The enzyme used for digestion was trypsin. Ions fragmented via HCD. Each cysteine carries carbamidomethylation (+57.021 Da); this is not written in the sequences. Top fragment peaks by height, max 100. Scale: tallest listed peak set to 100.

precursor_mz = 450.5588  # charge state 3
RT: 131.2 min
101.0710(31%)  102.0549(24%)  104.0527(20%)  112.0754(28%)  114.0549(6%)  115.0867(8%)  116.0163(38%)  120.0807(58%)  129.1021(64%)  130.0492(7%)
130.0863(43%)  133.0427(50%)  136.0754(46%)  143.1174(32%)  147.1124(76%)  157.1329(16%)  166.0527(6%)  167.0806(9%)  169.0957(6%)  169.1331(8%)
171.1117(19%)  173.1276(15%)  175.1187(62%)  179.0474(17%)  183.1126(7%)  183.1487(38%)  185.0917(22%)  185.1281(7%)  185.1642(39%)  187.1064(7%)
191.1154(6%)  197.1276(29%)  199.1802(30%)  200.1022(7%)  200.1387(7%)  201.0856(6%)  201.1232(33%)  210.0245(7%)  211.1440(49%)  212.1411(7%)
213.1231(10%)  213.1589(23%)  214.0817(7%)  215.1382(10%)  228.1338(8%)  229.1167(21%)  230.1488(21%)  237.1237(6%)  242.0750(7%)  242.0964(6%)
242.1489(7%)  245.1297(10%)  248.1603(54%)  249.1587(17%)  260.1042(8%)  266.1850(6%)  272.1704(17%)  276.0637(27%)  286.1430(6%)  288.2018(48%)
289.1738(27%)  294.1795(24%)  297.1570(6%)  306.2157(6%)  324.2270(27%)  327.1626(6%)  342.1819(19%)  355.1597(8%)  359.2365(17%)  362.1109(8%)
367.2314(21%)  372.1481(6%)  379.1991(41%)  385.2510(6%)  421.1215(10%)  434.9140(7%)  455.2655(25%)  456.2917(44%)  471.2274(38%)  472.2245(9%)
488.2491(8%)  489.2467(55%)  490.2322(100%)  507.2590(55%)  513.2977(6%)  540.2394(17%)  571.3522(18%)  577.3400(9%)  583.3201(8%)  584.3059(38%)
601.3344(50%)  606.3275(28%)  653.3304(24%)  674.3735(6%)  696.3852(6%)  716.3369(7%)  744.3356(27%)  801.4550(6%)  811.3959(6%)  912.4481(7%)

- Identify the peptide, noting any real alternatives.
  LPLMECVQMTK, 0.98

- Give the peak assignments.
  y(1) 147.1124
y(2) 248.1603
y(3) 379.1991
y(4) 507.2590
y(5) 606.3275
b(2) 211.1440
b(3) 324.2270
b(4) 455.2655
b(5) 584.3059
b(6) 744.3356
y(1)-18 129.1021
y(1)-17 130.0863
y(2)-18 230.1488
y(4)-18 489.2467
y(4)-17 490.2322
y(4)-18^2 245.1297
b(3)-18 306.2157
a(2) 183.1487
int. PLM 342.1819
int. MEC 421.1215
int. PLME 471.2274
imm. Q 101.0710
imm. E 102.0549
imm. M 104.0527
imm. C(cam) 133.0427

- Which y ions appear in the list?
  y1, y2, y3, y4 and y5.

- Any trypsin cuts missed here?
  Missed sites: 0.